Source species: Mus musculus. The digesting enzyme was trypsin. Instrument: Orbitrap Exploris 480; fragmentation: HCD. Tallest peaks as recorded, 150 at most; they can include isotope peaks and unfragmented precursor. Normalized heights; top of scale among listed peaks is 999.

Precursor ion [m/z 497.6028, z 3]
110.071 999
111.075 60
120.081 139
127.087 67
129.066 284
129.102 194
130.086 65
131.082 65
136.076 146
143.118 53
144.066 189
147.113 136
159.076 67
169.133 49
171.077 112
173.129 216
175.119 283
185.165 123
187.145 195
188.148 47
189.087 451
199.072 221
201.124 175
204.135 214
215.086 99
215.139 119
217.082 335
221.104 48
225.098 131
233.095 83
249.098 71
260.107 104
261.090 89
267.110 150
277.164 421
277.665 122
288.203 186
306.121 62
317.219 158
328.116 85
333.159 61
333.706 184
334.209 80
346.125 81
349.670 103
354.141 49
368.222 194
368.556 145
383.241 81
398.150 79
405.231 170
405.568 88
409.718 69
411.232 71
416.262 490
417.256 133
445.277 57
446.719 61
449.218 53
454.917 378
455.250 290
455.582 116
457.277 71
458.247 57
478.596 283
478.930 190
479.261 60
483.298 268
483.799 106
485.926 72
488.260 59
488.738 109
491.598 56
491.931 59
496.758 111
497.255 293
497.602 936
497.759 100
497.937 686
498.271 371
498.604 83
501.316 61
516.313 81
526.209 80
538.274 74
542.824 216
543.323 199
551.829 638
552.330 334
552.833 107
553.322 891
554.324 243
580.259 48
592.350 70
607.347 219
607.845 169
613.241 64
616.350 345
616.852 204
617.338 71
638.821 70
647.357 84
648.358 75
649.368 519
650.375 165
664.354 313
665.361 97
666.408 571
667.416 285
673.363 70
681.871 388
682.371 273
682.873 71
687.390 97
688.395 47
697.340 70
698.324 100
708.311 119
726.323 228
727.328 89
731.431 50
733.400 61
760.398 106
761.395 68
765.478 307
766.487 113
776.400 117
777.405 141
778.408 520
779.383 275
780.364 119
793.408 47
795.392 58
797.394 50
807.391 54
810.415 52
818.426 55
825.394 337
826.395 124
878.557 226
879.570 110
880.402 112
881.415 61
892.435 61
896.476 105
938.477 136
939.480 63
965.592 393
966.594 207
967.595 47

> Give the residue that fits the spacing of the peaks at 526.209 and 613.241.
The observed gap, 87.032, agrees with the residue mass of serine (S), 87.032.

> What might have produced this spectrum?
GAMEHSLVLHQLR [near certain, 99%]

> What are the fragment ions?
ion	m/z
y1+	175.119
y2+	288.203
y3+	416.262
y4+	553.322
y4++	277.164
y5+	666.408
y5++	333.706
y6+	765.478
y6++	383.241
y7+	878.557
y8+	965.592
y8++	483.298
y9++	551.829
y10++	616.350
y11++	681.871
y11+++	454.917
y12+++	478.596
b2+	129.066
b3+	260.107
b5+	526.209
b6+	613.241
b7+	726.323
b8+	825.394
b9+	938.477
b10++	538.274
y9-H2O++	542.824
y10-H2O++	607.347
y11-NH3++	673.363
b7-H2O+	708.311
a8+	797.394
precursor-H2O+++	491.598
precursor-NH3+++	491.931
precursor+++	497.602
int(SL-CO)	173.129
int(SL)	201.124
int(HS)	225.098
int(ME-CO)	233.095
int(EH-H2O)	249.098
int(ME)	261.090
int(EH)	267.110
int(EHS)	354.141
int(MEH)	398.150
imm H	110.071
imm H iso1	111.075
y4++ iso1	277.665
y5++ iso1	334.209
y11+++ iso1	455.250
y11+++ iso2	455.582
y12+++ iso1	478.930
y12+++ iso2	479.261
y8++ iso1	483.799
precursor+++ iso1	497.937
precursor+++ iso2	498.271
precursor+++ iso3	498.604
y9-H2O++ iso1	543.323
y9++ iso1	552.330
y9++ iso2	552.833
y4+ iso1	554.324
y10-H2O++ iso1	607.845
y10++ iso1	616.852
y5+ iso1	667.416
y11++ iso1	682.371
y11++ iso2	682.873
b7+ iso1	727.328
y6+ iso1	766.487
b8+ iso1	826.395
b9+ iso1	939.480
y8+ iso1	966.594
y8+ iso2	967.595